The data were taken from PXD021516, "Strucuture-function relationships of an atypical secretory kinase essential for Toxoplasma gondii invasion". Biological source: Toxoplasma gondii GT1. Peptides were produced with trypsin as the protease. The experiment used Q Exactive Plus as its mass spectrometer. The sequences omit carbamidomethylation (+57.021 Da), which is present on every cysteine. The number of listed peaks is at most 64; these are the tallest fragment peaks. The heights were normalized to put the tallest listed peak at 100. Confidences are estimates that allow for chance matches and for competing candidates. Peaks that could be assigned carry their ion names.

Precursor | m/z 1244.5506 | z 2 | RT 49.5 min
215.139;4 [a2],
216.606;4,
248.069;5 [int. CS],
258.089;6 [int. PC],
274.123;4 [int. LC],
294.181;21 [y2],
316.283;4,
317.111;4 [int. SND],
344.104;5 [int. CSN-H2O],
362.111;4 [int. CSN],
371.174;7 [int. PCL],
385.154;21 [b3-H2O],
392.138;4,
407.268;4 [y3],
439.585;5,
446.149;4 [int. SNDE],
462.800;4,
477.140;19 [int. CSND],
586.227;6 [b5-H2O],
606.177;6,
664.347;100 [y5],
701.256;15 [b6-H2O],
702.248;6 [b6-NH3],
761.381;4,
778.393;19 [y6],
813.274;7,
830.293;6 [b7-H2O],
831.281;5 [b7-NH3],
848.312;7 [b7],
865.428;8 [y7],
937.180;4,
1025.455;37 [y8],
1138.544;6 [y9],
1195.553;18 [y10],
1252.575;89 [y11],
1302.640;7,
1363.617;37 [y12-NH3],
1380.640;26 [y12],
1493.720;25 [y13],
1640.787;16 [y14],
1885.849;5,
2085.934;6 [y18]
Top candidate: ELCSNDEFLQGGICSNPCLFK
Estimated probability: 99%
Elemental formula: C105H162N28O36S3
Calculated monoisotopic mass: 2487.0869 Da
Matched intensity: 91%
Neutral mass: 2487.087 Da
Stretches of unproven order: E1-C3, S4-E7, P17-C18, F20-K21